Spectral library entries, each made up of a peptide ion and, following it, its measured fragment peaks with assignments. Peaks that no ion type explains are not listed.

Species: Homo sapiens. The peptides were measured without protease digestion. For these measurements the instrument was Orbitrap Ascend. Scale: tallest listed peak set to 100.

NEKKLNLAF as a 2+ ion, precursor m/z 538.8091
• (120.0807,59%) <imm(F)>
• (166.0865,51%) <y1>
• (216.0982,33%) <a2>
• (226.0832,23%) <b2-H2O>
• (237.1230,30%) <y2>
• (244.0928,16%) <b2>
• (355.6955,9%) <b6-NH3++>
• (447.2628,9%) <b8-H2O++>
• (447.7560,25%) <b8-NH3++>
• (613.3712,10%) <b5>
• (705.4356,8%) <y6>
• (727.4131,15%) <b6>
• (833.5244,42%) <y7>
• (840.4937,20%) <b7>
• (883.5344,100%) <a8>
• (911.5322,45%) <b8>
Certainty: firm, 99%

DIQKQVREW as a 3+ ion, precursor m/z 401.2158
• (159.0918,11%) <imm(W)>
• (201.1236,100%) <a2>
• (205.0974,5%) <y1>
• (211.1085,2%) <b2-H2O>
• (228.1342,1%) <internal-QV>
• (229.1189,3%) <b2>
• (257.1603,2%) <internal-QK>
• (286.1526,1%) <y4-H2O++>
• (316.1297,4%) <y2-H2O>
• (350.1826,5%) <y5-H2O++>
• (467.2598,2%) <b4-H2O>
• (473.2146,2%) <y3-NH3>
• (485.2786,2%) <b4>
• (487.2628,1%) <y7++>
• (490.2412,24%) <y3>
• (513.2783,2%) <internal-QVRE>
• (543.8057,1%) <y8++>
• (571.2948,1%) <y4-H2O>
• (589.3095,32%) <y4>
• (595.3162,1%) <b5-H2O>
• (613.3287,1%) <b5>
• (699.3555,4%) <y5-H2O>
• (700.3433,25%) <y5-NH3>
• (717.3683,46%) <y5>
• (828.4352,4%) <y6-NH3>
• (845.4649,16%) <y6>
• (955.5115,57%) <y7-H2O>
Certainty: firm, 99%

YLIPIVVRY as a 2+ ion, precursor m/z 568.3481
• (136.0758,14%) <imm(Y)>
• (182.0808,1%) <y1>
• (183.1491,4%) <internal-IP-CO>
• (211.1444,2%) <internal-IP>
• (249.1599,28%) <a2>
• (277.1551,20%) <b2>
• (310.2119,1%) <internal-PIV>
• (430.2736,2%) <y7++>
• (437.2509,2%) <y3>
• (536.3192,8%) <y4>
• (649.4030,5%) <y5>
• (729.4322,2%) <y6-NH3>
• (746.4561,100%) <y6>
• (859.5427,11%) <y7>
• (972.6304,1%) <y8>
Certainty: firm, 99%

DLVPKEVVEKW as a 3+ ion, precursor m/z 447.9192
• (159.0920,7%) <imm(W)>
• (201.1236,94%) <a2>
• (205.0979,7%) <y1>
• (229.1191,15%) <b2>
• (333.1922,10%) <y2>
• (355.1994,7%) <internal-PKE>
• (454.2675,7%) <internal-VPKE>
• (459.2593,5%) <y7++>
• (462.2322,9%) <y3>
• (553.3333,6%) <b5>
• (682.3788,10%) <b6>
• (781.4507,6%) <b7>
• (789.4160,14%) <y6>
• (917.5073,10%) <y7>
• (1014.5637,100%) <y8>
• (1113.6313,27%) <y9>
Certainty: firm, 99%

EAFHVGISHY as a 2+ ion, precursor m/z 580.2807
• (110.0713,100%) <imm(H)>
• (120.0808,39%) <imm(F)>
• (136.0758,58%) <imm(Y)>
• (173.0921,15%) <a2>
• (182.0815,15%) <y1>
• (201.0872,28%) <b2>
• (301.1306,16%) <y2-H2O>
• (319.1403,26%) <y2>
• (395.2039,19%) <internal-GISH>
• (406.1718,21%) <y3>
• (457.2210,12%) <a4>
• (467.2035,25%) <b4-H2O>
• (480.2420,16%) <y8++>
• (485.2155,30%) <b4>
• (515.7606,11%) <y9++>
• (556.2885,13%) <a5>
• (576.2769,74%) <y5>
• (584.2850,27%) <b5>
• (623.2968,9%) <b6-H2O>
• (675.3469,61%) <y6>
• (812.4078,95%) <y7>
• (823.4111,16%) <b8-H2O>
• (841.4219,15%) <b8>
• (960.4711,37%) <b9-H2O>
• (978.4785,36%) <b9>
Certainty: firm, 99%